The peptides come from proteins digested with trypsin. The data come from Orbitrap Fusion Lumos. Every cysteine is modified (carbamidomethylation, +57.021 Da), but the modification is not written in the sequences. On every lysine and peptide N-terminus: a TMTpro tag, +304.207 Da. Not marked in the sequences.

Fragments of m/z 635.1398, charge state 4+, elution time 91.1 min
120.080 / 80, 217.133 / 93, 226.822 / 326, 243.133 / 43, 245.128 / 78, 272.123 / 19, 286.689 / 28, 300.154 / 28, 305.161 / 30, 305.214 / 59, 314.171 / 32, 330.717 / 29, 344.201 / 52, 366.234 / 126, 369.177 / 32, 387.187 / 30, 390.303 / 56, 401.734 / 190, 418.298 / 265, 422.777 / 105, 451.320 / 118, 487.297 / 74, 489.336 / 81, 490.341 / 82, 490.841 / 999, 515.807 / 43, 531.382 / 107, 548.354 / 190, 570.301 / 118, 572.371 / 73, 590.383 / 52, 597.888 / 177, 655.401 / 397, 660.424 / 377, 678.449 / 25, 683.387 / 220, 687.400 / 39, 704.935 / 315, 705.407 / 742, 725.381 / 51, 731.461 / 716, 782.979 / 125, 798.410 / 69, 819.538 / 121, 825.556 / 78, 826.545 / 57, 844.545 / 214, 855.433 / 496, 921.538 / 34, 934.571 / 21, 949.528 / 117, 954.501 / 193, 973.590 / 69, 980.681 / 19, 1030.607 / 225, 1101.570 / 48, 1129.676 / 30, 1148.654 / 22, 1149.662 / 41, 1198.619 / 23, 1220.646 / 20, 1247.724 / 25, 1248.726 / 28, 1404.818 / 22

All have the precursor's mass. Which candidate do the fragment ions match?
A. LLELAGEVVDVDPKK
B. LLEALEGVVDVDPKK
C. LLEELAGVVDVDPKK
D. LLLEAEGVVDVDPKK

Option B.

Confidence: secure
Explained peaks: 243.13 [internal-LE]; 300.15 [internal-LEG]; 305.21 [whole tag]; 314.17 [internal-LEA]; 390.30 [a(1)]; 418.30 [b(1)]; 451.32 [y(1)]; 490.84 [y(3)++]; 531.38 [b(2)]; 548.35 [y(4)++]; 597.89 [y(5)++]; 655.40 [y(6)++]; 660.42 [b(3)]; 704.94 [y(7)++]; 731.46 [b(4)]; 782.98 [y(9)++]; 844.55 [b(5)]; 973.59 [b(6)]; 980.68 [y(3)]; 1030.61 [b(7)]; 1129.68 [b(8)]